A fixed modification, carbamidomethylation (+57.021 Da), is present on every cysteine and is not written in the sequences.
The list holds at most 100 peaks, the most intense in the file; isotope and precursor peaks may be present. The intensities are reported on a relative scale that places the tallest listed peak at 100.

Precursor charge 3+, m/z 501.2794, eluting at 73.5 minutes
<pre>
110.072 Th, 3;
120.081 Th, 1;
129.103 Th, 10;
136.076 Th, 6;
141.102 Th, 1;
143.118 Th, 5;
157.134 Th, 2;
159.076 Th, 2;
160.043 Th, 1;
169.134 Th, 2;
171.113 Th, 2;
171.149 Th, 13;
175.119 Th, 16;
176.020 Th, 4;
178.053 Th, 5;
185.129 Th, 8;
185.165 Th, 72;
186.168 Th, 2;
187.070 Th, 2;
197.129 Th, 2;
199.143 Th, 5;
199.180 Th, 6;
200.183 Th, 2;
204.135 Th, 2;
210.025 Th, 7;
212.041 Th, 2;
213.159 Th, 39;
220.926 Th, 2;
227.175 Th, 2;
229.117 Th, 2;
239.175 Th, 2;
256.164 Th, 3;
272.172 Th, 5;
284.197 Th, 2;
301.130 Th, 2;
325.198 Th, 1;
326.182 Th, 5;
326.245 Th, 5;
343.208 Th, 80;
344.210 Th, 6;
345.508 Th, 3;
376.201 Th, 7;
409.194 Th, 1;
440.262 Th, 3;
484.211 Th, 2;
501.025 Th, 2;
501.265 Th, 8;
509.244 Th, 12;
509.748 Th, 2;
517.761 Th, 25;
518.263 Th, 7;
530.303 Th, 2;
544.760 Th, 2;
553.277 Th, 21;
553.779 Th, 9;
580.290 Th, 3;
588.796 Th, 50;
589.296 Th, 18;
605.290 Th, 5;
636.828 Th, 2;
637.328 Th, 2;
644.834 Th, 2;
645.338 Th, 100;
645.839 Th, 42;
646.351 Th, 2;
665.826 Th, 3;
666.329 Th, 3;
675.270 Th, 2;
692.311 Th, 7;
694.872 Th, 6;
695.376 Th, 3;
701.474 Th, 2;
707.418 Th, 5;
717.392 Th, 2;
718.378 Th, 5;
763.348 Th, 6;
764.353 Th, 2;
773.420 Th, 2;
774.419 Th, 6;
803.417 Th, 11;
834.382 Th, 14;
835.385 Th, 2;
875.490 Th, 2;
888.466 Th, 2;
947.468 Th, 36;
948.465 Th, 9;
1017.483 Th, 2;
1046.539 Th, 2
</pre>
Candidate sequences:
  LVLAAPGEHRDPAR - very strong
Theoretical neutral mass: 1500.8161 Da
Error: +0.2 ppm
Intensity explained: 70%
Bond coverage: 8 of 13
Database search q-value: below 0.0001
Protein match: PvdL (pvdL, Q9I157)
Location: 1339-1352
Precursor neutral mass: 1500.816 Da
Order not fixed by the main ion series: P6-E8, H9-D11, P12-A13
Fragment annotation: Imm-H = 110.072, internal-LA-CO = 157.134, internal-GE-CO = 159.076, y1 = 175.119, internal-LA = 185.129, a2 = 185.165, a2 isotope = 186.168, internal-GE = 187.070, b2 = 213.159, internal-LAA = 256.164, internal-VLA = 284.197, y3-H2O = 325.198, y3-NH3 = 326.182, b3 = 326.245, y3 = 343.208, y3 isotope = 344.210, y6^2+ = 376.201, internal-HRD = 409.194, y9-NH3^2+ = 509.244, y9-NH3^2+ isotope = 509.748, y9^2+ = 517.761, y9^2+ isotope = 518.263, y10-NH3^2+ = 544.760, y10^2+ = 553.277, y10^2+ isotope = 553.779, y11^2+ = 588.796, y11^2+ isotope = 589.296, y12-NH3^2+ = 636.828, y12-NH3^2+ isotope = 637.328, y12^2+ = 645.338, y12^2+ isotope = 645.839, internal-PGEHRD = 692.311, y13^2+ = 694.872, y13^2+ isotope = 695.376, y9-NH3 = 1017.483

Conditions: Sample from Pseudomonas aeruginosa PAO1. Experimental condition: strain: PAO1; material: cell lysate; medium: iron-starvation medium. The proteins underwent trypsin digestion. Instrument | Q Exactive.